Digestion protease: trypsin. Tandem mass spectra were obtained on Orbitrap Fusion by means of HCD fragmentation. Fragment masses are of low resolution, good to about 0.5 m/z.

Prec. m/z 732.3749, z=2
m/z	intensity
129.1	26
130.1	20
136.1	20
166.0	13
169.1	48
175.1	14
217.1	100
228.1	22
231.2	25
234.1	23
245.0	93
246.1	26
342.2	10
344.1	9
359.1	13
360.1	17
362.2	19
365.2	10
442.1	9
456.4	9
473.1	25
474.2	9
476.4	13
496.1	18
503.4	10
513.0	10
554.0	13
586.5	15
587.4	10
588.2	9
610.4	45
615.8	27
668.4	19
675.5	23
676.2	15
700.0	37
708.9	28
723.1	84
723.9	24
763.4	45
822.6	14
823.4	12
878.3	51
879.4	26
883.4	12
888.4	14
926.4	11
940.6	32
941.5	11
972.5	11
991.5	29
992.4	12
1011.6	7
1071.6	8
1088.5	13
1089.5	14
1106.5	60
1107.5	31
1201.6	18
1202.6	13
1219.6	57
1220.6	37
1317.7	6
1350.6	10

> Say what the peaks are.
y2 +SK 234.1
y3 +K 362.2
y4 +N 476.4
y7 +GTE 763.4
y8 +D 878.3
y9 +L 991.5
y10 +D 1106.5
y10++ 554.0
y11 +I 1219.6
y11++ 610.4
y12 +M 1350.6
b2 +IM 245.0
b4 +ID 473.1
b11++ 615.8
b12 +S 1317.7
y1-H2O 129.1
y10-H2O 1088.5
y10-NH3 1089.5
y11-H2O 1201.6
a2 217.1
precursor-H2O++ 723.1
b4 isotope 474.2
y8 isotope 879.4
y9 isotope 992.4
y10 isotope 1107.5
y11 isotope 1220.6

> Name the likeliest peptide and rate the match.
IMIDLDGTENKSK
Assignment confidence: very high